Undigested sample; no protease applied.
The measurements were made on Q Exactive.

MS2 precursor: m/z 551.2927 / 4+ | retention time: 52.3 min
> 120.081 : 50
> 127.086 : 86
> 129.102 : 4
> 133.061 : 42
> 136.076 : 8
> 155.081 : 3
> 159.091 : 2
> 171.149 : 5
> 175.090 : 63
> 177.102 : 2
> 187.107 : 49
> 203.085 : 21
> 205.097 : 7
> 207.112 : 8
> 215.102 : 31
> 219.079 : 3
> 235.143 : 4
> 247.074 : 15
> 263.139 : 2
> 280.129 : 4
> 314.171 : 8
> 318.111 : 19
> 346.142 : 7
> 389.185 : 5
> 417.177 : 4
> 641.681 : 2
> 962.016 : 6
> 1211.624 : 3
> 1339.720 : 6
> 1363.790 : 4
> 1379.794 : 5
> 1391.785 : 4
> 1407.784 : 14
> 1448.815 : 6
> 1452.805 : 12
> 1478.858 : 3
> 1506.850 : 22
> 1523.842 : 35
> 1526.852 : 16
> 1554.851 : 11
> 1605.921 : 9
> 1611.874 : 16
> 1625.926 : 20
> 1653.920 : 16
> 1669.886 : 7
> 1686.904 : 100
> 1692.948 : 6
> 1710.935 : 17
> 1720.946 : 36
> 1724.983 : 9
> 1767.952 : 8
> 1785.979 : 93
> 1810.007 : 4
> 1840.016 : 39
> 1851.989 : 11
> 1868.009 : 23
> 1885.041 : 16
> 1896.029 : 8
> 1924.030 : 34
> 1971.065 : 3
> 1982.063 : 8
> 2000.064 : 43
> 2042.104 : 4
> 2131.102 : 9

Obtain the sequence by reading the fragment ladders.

Precursor m/z 551.2927, charge 4+, neutral mass 2201.142 Da.

y ions read from the C-terminal end; the starting point is water plus a proton (19.018):
y 133.061: +114.043 = perhaps N, or G + G
y 280.129: +147.068 = F
y 1211.624: +931.495 = a gap, left open
y 1339.720: +128.096 = K
y 1452.805: +113.085 = L/I
y 1523.842: +71.037 = A
y 1686.904: +163.062 = Y
y 1785.979: +99.075 = V
y 1885.041: +99.062 = V
y 2000.064: +115.023 = D
y 2131.102: +131.038 = M
Step from the last y ion to MH+: 71.05 = A

b-ion series, N-terminus onward, starting at 1.007 (a proton):
b2 203.085: +202.078 = possibly A + M, or D + S, or T + T
b3 318.111: +115.026 = D
b4 417.177: +99.066 = V

The steps fix AMDVVYALK[gap 931.495]F[gap 114.043], where a mass stands for residues that they leave open. L is written for L/I.

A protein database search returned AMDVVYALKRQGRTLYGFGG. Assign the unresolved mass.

The gap of 931.495 is RQGRTLYG, calculated 931.499.
The gap of 114.043 is GG, calculated 114.043.
Peptide mass: 2201.142 Da (calculated).

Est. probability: 99%
Peak labels: [(133.06, "y2+ +GG"), (280.13, "y3+ +F"), (1211.62, "y11+"), (1339.72, "y12+ +K"), (1452.81, "y13+ +L"), (1523.84, "y14+ +A"), (1686.90, "y15+ +Y"), (1785.98, "y16+ +V"), (1885.04, "y17+ +V"), (2000.06, "y18+ +D"), (2131.10, "y19+ +M"), (203.09, "b2+ +AM"), (318.11, "b3+ +D"), (417.18, "b4+ +V"), (962.02, "b17++"), (641.68, "b17+++"), (1669.89, "y15-NH3+"), (1767.95, "y16-H2O+"), (1868.01, "y17-NH3+"), (1982.06, "y18-H2O+"), (175.09, "a2+"), (389.19, "a4+"), (177.10, "int. GF-CO"), (187.11, "int. DV-CO"), (205.10, "int. GF"), (215.10, "int. DV"), (219.08, "int. MD-CO"), (235.14, "int. VY-CO"), (247.07, "int. MD"), (263.14, "int. VY"), (314.17, "int. DVV"), (346.14, "int. MDV"), (120.08, "immonium F"), (136.08, "immonium Y")]